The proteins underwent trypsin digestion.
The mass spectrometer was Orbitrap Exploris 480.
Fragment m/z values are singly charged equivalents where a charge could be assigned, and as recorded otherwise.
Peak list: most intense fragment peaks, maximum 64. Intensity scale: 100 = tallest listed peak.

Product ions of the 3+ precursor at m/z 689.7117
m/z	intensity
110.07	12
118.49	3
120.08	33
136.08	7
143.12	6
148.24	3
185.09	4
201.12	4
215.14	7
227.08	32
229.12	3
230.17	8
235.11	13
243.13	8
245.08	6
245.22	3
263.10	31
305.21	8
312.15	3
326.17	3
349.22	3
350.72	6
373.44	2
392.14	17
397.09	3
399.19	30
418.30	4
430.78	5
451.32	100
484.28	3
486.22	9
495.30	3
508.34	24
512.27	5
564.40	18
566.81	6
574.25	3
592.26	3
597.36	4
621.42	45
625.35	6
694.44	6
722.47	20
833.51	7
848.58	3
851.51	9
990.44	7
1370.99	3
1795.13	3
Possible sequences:
* FDELSPSVDLLETGIK[TMTpro] [99%]
Molecular formula: C87[13C]7H152N18[15N]2O31
Monoisotopic mass: 2066.1108 Da
Mass error: +1.2 ppm
Bond coverage: 9 of 15
Stretches of unproven order: F1-D2, L4-S5, P6-D9
Peak identities:
110.07	12	?
118.49	3	?
120.08	33	imm. F
136.08	7	?
143.12	6	?
148.24	3	?
185.09	4	int(SP)
201.12	4	int(LS)
215.14	7	int(EL-CO)
227.08	32	?
229.12	3	int(DL)
230.17	8	?
235.11	13	a2
243.13	8	int(EL)
245.08	6	int(DE)
245.22	3	?
263.10	31	b2
305.21	8	tag ion
312.15	3	?
326.17	3	?
349.22	3	?
350.72	6	?
373.44	2	?
392.14	17	b3
397.09	3	?
399.19	30	int(PSVD)
418.30	4	?
430.78	5	?
451.32	100	y1
484.28	3	?
486.22	9	?
495.30	3	?
508.34	24	?
512.27	5	int(PSVDL)
564.40	18	y2
566.81	6	?
574.25	3	b5-H2O
592.26	3	b5
597.36	4	?
621.42	45	y3
625.35	6	int(PSVDLL)
694.44	6	?
722.47	20	y4
833.51	7	y5-H2O
848.58	3	?
851.51	9	y5
990.44	7	b9
1370.99	3	?
1795.13	3	?